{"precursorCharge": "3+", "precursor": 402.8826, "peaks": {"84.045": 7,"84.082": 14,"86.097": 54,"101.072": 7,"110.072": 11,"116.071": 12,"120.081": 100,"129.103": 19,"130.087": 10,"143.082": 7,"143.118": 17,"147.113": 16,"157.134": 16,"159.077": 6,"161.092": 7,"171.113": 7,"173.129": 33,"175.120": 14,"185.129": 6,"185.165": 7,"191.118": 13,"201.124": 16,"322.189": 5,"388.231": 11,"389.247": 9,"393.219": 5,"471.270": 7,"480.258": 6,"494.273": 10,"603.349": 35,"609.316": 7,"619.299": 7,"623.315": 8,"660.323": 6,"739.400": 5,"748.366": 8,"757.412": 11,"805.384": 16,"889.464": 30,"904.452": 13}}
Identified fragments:
y1 +K: 147.113
y3 +LE: 389.247
y7: 889.464
y1-H2O: 129.103
y1-NH3: 130.087
y6-NH3: 757.412
a2: 191.118
int. AV-CO: 143.118
int. AV: 171.113
E-H2O immonium: 84.045
K-NH3 immonium: 84.082
L/I immonium: 86.097
Q immonium: 101.072
F immonium: 120.081
Likeliest peptide: FAVDQEKLEK 90%
Modifications: none; Formula: C54H87N13O18; Monoisotopic mass: 1205.6292 Da; Error: -2.7 ppm; Explained intensity: 52%; Backbone bonds with an ion: 3 of 9

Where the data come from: Sample source (organism): Enterobacter cloacae. Sample details: strain: ATCC 23355; material: cell lysate; extract: streptavidin enrichment of click-labelled proteins. The protein sample was treated with trypsin for digestion. The peptides were measured on Q Exactive Plus. The peak lists were processed by MaxQuant, which moves fragments of known charge to their 1+ m/z.